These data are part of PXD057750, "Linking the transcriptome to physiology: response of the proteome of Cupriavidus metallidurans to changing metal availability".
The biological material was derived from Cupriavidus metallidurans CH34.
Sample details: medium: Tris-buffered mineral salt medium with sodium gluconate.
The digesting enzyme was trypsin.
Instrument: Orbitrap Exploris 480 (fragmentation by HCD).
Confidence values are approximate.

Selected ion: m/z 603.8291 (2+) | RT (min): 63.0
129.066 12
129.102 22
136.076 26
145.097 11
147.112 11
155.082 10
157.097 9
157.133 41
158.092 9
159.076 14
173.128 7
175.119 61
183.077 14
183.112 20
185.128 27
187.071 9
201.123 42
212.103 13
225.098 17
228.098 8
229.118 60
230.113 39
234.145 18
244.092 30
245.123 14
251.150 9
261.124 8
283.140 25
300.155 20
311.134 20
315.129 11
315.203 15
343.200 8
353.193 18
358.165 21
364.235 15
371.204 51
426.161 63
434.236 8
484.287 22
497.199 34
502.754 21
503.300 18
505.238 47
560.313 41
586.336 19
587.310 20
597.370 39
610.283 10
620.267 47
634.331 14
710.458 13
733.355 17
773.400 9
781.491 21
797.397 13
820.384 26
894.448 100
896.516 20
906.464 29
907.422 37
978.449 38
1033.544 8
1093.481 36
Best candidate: [Gln->pyro-Glu]-QAGADAILIHSK 0.99
Modifications: cyclisation to pyroglutamate on the N-terminus; Bonds covered: 9 of 11; Protein match: phosphoenolpyruvate mutase (pepM, Q1LMD9); Stretches of unproven order: Q1-A2, G3-A4
Marked peaks: 147.112 = y1 | 234.145 = y2 | 371.204 = y3 | 484.287 = y4 | 597.370 = y5 | 710.458 = y6 | 781.491 = y7 | 896.516 = y8 | 183.077 = b2 | 311.134 = b4 | 426.161 = b5 | 497.199 = b6 | 610.283 = b7 | 129.102 = y1-H2O | 353.193 = y3-H2O | 155.082 = a2 | 212.103 = a3 | 283.140 = a4 | 244.092 = int(GAD) | 300.155 = int(DAI) | 315.129 = int(AGAD) | 364.235 = int(LIH)